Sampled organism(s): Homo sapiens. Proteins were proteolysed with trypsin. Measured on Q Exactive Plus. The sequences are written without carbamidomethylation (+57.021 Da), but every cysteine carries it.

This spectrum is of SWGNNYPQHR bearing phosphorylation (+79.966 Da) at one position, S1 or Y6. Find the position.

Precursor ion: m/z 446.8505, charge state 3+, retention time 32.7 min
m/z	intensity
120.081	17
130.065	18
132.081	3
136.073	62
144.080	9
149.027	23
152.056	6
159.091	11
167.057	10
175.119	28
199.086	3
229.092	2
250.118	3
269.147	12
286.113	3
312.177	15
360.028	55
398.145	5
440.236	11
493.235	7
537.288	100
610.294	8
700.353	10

There is a fit between y8^2 at 493.235 and y5 at 700.353 and S1, and none between y8^2 at 493.235 and y5 at 700.353 and Y6. S1 carries the modification: S(+79.97)WGNNYPQHR.

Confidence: 99%
Ion assignments: 136.073 (immonium Y), 159.091 (immonium W), 175.119 (y1), 229.092 (internal NN), 269.147 (y4^2), 286.113 (internal GNN), 312.177 (y2), 440.236 (y3), 493.235 (y8^2), 537.288 (y4), 700.353 (y5)